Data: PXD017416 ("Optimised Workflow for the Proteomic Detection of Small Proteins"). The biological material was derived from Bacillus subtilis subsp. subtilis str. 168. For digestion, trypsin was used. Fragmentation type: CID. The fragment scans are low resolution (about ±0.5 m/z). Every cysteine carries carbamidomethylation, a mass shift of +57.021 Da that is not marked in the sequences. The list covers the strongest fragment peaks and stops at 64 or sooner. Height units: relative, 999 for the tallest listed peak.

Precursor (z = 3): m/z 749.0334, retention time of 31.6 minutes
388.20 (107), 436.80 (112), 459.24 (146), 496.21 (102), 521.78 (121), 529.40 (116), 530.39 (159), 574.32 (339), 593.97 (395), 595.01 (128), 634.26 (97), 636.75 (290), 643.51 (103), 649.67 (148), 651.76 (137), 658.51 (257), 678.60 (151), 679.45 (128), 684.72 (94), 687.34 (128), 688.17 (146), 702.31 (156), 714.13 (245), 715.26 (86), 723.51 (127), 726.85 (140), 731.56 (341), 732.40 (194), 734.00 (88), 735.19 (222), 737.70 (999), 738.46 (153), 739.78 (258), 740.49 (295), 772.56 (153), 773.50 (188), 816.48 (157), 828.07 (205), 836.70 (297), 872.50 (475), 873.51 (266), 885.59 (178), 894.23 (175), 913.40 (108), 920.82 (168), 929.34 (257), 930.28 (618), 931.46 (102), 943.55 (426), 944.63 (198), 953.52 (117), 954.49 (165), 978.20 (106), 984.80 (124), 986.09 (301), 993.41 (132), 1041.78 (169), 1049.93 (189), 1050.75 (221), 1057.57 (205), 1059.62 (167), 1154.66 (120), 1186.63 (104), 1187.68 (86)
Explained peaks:
574.32	y5+
687.34	y6+ +L
816.48	y7+ +Q[Deamidated]
929.34	y8+ +L
1057.57	y10+ +AG
529.40	y10++
1186.63	y11+ +E
593.97	y11++
894.23	y16++
459.24	b4+
1059.62	b9+
530.39	b9++
836.70	b15++
986.09	b18++ +SDP
1049.93	b19++ +Q
913.40	b8-H2O+
1187.68	y11+ M+1
Peptide matches:
#1 TNKN[Deamidated]RMNAQEAGLQ[Deamidated]LSDPQK | very weak, 25%
#2 TNKNRMN[Deamidated]AQEAGLQ[Deamidated]LSDPQK | very weak, 25%
#3 TN[Deamidated]KNRMNAQEAGLQ[Deamidated]LSDPQK | very weak, 20%
#4 TNKNR[Deamidated]MNAQEAGLQ[Deamidated]LSDPQK | very weak, 15%
#5 another sequence or form | very weak, 15%
Same sequence; the site is what is uncertain.
Protein's organism: Bacillus subtilis